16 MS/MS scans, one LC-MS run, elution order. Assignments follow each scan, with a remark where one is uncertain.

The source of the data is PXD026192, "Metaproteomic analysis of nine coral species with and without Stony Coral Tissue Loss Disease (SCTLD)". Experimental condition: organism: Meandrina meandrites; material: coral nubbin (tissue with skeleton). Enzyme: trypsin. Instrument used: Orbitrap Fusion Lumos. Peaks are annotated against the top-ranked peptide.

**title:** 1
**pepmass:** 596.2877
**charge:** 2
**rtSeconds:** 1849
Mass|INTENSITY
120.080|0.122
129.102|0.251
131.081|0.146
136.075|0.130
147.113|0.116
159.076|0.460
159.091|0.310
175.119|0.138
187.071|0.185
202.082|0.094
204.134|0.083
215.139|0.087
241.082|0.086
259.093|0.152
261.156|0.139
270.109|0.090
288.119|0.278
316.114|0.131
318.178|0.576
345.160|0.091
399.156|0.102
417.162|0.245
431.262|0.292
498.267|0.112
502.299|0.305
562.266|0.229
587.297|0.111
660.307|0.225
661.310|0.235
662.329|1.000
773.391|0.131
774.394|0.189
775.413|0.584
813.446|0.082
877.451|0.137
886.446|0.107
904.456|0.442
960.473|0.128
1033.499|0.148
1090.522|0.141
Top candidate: unassigned

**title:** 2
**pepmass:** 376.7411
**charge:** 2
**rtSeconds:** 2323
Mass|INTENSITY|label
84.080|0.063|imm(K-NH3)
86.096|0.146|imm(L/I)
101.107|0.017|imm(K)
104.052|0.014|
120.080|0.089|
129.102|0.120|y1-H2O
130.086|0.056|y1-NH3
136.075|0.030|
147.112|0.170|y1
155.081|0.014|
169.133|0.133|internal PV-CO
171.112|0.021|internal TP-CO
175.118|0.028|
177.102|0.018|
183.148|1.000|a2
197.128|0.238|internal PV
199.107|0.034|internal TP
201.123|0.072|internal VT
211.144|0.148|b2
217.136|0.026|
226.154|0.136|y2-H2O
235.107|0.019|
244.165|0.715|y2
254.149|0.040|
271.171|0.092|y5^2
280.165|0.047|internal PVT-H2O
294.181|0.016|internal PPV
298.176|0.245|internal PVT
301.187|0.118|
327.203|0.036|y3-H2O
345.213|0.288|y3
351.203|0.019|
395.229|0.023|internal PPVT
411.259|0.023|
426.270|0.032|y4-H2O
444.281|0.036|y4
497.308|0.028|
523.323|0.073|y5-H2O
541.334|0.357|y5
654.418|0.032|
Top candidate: IPPVTPK via the M+1 peak
Assignment confidence: 98%
Modified residues: none | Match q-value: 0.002

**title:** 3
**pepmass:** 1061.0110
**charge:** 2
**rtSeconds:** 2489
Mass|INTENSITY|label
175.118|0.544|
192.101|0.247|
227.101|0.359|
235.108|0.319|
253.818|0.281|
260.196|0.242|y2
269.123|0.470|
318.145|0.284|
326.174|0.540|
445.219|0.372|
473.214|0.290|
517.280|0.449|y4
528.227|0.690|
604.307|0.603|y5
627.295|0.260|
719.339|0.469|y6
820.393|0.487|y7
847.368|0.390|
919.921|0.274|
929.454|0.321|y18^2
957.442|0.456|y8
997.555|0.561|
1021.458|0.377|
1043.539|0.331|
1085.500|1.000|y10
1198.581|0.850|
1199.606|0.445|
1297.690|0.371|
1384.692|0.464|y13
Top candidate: YVPGN[+0.9840]GFSIVGAHTDSPC[+57.0215]LK via the M+1 peak
Assignment confidence: 90%
Modified residues: deamidation on N5 and carbamidomethylation on C18

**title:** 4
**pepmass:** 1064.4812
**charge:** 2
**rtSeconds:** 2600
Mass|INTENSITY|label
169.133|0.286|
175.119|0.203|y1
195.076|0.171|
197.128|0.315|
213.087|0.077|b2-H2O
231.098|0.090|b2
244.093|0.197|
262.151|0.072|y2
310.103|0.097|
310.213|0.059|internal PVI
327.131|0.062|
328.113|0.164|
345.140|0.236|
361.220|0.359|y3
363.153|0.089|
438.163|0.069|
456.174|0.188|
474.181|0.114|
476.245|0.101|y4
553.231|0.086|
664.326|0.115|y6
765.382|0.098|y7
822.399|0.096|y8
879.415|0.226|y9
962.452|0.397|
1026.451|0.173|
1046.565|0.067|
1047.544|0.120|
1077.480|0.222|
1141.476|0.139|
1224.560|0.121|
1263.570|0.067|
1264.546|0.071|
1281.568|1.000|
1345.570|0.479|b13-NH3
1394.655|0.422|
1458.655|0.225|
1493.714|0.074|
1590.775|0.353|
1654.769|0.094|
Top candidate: ETEQ[+0.9840]PVIGFDMGGTSTDVSR via the M+1 peak
Assignment confidence: 80%
Other candidates: ETEQPVIGFDMGGTSTDVSR via the M+2 peak [10%]
A deamidated peptide is hard to tell from a heavier isotope of the unmodified one.

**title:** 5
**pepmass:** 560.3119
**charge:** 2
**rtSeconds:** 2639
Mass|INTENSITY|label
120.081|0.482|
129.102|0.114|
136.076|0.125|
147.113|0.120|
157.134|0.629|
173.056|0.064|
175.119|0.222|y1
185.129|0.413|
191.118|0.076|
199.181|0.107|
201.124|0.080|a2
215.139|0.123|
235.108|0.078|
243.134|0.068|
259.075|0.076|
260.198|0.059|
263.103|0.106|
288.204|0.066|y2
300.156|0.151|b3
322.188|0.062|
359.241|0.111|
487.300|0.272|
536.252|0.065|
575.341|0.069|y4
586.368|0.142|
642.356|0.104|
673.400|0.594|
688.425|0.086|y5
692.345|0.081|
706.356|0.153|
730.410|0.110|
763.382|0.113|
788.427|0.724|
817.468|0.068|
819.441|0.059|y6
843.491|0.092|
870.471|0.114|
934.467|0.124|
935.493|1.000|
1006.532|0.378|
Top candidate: LDAMLTWLR via the M+1 peak
Assignment confidence: 60%
Other candidates: IAYQVADALR [20%]; none of these [20%]
The fragments do not clearly separate these candidates.

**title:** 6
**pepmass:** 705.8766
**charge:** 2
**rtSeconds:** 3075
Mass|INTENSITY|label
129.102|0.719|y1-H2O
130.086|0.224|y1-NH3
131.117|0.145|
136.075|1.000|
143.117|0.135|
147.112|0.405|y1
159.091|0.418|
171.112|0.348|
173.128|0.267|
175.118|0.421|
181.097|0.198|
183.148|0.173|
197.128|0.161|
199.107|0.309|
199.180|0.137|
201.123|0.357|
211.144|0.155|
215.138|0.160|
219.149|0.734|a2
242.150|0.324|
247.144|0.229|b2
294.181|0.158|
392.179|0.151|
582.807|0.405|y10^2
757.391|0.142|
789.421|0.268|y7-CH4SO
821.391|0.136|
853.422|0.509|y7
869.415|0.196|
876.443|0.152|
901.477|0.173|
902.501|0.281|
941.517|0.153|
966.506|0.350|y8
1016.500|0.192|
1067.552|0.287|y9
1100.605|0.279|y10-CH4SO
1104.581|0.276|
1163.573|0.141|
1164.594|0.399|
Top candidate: VFPTLGLM[+15.9949]QFNK
Assignment confidence: 90%
Modified residues: oxidation on M8 | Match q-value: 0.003 | Specificity: one end was not made by the enzyme

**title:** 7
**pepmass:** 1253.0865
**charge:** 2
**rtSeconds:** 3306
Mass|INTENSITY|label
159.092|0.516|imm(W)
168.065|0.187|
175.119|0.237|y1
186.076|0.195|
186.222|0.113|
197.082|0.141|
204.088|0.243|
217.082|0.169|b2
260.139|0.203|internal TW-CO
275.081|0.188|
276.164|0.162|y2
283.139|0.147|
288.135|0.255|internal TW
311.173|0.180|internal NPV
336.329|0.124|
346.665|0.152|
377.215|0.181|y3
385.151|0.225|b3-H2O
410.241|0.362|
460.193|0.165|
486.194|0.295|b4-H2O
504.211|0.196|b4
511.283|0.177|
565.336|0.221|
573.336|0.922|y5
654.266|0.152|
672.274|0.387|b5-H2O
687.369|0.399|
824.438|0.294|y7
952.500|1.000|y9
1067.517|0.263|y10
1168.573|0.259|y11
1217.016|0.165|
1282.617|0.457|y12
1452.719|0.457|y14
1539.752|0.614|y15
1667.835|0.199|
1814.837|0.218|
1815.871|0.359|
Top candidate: DTWTWFQSGINTDGAHNPVTTR via the M+1 peak
Assignment confidence: 95%
Modified residues: none | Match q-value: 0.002

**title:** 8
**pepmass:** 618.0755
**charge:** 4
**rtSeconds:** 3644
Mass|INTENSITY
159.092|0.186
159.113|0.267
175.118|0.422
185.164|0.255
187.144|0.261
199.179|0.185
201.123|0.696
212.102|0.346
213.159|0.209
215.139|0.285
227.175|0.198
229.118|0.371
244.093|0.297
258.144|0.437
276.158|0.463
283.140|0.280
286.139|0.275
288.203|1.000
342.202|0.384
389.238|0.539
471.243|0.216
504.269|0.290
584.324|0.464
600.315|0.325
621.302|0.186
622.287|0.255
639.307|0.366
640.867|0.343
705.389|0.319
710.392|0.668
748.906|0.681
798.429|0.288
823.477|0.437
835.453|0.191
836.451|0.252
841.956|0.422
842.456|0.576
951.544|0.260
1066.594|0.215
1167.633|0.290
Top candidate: no confident match

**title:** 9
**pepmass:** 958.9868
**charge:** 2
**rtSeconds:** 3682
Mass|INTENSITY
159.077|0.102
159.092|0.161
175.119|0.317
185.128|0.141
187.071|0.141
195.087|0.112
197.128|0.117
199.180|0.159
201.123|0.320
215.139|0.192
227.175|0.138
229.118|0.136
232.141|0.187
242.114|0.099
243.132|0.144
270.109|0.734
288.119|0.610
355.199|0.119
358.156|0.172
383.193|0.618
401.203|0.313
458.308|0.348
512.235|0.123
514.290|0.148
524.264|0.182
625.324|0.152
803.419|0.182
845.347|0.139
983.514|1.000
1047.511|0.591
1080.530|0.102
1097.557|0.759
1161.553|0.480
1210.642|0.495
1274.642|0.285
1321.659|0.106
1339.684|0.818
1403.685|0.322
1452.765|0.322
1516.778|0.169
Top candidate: not identified

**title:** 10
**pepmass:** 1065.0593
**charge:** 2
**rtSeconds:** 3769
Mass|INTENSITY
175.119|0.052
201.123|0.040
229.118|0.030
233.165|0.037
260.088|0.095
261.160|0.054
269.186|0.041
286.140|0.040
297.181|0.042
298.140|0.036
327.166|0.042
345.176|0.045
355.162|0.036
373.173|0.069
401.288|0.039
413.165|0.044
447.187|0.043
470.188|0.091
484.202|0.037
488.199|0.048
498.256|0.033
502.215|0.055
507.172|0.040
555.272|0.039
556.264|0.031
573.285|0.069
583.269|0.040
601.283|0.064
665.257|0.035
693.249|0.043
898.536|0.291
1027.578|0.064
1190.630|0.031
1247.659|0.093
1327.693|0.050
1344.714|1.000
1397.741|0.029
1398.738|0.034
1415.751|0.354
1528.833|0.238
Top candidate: none found

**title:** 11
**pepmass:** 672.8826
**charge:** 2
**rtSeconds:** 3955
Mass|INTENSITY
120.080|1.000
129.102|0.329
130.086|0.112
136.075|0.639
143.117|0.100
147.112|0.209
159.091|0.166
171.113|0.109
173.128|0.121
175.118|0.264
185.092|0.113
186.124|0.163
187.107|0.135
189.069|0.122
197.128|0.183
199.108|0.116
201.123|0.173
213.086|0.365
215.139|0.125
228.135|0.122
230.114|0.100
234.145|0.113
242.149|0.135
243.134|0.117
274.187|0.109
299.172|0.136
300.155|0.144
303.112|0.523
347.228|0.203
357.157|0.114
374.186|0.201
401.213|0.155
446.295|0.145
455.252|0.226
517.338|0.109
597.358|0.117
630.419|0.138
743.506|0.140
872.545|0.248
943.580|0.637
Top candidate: unassigned

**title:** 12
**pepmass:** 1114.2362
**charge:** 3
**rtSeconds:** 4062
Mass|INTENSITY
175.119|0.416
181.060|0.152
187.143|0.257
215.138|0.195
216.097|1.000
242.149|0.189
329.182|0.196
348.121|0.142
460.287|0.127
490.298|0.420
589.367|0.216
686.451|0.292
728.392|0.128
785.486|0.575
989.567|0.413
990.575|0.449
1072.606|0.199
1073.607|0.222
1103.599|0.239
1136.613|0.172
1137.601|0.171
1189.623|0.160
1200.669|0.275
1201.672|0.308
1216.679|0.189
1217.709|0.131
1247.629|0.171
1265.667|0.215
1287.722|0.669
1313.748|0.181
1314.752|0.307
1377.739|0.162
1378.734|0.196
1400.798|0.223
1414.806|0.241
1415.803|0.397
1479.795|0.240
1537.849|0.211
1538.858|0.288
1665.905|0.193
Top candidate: no confident match

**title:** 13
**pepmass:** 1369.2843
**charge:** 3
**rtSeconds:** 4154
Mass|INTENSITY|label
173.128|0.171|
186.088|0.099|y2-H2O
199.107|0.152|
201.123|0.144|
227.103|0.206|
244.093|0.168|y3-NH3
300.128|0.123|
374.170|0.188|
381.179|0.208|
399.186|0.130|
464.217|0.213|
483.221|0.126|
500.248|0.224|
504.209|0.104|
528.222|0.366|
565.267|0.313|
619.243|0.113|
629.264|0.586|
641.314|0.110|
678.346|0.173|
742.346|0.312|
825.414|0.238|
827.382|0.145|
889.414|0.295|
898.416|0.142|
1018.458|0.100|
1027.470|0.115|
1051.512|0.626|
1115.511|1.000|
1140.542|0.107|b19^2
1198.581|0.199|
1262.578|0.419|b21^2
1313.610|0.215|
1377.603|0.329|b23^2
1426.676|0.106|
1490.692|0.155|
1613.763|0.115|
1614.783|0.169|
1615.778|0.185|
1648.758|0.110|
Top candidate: FLFDGQRINDDQTPKDLEM[+15.9949]EDDDVIEVYQEQTGGQ via the M+2 peak
Assignment confidence: 50%
Other candidates: none of these [50%]

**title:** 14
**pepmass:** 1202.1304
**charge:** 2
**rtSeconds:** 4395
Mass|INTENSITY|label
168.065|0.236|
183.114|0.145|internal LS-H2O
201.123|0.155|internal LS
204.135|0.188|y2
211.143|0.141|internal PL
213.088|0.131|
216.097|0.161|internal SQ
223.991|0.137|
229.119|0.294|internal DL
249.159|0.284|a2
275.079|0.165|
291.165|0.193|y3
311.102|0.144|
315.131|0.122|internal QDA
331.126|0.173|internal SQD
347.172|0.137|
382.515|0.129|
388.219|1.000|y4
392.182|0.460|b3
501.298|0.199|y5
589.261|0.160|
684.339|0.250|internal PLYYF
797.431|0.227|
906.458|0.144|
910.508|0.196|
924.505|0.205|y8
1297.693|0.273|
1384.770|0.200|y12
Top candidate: IYDLSQDALSPLYYFLLPSGK
Assignment confidence: 90%
Modified residues: none | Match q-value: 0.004

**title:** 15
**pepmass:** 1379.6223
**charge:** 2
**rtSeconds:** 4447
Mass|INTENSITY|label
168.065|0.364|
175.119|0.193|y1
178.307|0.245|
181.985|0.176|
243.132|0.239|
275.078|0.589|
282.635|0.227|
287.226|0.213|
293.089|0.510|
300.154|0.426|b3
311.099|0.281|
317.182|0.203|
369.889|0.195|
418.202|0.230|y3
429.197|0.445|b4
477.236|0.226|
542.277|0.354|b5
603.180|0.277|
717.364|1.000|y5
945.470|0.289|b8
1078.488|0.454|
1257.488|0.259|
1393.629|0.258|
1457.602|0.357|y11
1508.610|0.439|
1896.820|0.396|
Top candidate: DALELQQFIQDSEDMYDWLNER
Assignment confidence: 90%
Modified residues: none | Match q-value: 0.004

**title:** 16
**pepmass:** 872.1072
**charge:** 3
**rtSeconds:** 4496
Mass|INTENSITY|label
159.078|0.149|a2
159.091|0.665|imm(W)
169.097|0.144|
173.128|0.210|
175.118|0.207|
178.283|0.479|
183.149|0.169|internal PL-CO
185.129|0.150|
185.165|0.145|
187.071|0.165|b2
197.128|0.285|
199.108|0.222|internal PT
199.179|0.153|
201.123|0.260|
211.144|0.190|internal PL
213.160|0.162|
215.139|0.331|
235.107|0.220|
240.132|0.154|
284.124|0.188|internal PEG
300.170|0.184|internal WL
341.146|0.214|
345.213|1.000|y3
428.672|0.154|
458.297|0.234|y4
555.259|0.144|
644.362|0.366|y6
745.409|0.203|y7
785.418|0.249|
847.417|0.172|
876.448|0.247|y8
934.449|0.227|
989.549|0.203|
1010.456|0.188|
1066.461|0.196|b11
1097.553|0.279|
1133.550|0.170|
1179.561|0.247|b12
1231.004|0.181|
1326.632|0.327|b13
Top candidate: ADGGE[+14.0157]EPLPEGIFWLLMTGEIPTK
Assignment confidence: 10%
Other candidates: ADGGEE[+14.0157]PLPEGIFWLLMTGEIPTK [10%]; ADGGEEPLPE[+14.0157]GIFWLLMTGEIPTK [10%]; none of these [70%]
Same sequence; the site is what is uncertain.